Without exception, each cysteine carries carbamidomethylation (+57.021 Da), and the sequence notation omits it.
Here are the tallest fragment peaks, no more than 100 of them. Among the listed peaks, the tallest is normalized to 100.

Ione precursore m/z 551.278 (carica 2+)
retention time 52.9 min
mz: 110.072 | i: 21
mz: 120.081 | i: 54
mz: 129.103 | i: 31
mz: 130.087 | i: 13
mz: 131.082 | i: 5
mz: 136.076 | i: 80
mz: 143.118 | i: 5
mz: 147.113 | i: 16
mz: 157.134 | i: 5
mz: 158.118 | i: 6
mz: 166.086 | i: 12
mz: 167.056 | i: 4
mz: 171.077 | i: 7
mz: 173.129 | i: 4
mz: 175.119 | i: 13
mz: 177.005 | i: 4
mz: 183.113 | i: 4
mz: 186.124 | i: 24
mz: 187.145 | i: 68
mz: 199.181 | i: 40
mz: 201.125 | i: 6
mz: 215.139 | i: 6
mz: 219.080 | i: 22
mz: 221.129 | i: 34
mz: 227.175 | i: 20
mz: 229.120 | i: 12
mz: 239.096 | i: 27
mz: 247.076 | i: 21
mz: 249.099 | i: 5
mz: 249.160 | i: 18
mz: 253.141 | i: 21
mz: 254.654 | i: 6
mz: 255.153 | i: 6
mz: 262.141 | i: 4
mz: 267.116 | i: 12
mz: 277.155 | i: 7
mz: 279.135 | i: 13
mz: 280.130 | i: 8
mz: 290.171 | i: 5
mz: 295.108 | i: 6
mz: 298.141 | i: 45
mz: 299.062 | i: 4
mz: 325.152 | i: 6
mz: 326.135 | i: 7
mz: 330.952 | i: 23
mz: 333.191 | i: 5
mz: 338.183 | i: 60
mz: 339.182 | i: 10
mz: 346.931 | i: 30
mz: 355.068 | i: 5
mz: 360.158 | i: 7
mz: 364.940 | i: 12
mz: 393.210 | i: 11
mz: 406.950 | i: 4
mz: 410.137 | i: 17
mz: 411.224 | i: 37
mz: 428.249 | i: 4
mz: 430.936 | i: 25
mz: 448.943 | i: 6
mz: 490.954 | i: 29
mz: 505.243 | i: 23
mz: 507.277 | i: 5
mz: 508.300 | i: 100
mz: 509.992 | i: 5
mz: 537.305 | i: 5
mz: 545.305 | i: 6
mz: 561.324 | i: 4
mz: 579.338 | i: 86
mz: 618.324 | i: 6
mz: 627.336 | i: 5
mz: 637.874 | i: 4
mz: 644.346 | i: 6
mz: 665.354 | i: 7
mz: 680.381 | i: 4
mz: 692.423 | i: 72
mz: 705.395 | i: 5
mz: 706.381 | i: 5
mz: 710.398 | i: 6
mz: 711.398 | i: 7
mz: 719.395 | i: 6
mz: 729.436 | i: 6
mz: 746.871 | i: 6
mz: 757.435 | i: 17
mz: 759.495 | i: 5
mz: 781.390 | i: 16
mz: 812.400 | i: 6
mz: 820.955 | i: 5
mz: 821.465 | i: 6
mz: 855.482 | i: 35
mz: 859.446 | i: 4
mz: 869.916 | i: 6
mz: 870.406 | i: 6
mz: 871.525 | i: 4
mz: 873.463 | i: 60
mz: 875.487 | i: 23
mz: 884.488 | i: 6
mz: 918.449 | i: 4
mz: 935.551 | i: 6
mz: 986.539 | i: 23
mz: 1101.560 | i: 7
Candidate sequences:
  DMYLAPHVR, 99%
PTMs: none
Chemical formula: C49H76N14O13S
Theoretical neutral mass: 1100.5437 Da
Matched intensity: 30%
Bonds covered: 5 of 8
Protein match: COP9 signalosome complex subunit 1 (GPS1, Q13098)
Peak assignments: H immonium at 110.07, Y immonium at 136.08, y1 at 175.12, a2 at 219.08, b2 at 247.08, y4^2 at 254.65, y5^2 at 290.17, b3 at 410.14, y7^2 at 428.25, y4 at 508.30, y5 at 579.34, y6 at 692.42, y7 at 855.48, precursor at 1101.56

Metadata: The sample under study is from Homo sapiens. Tandem mass spectra were obtained by HCD.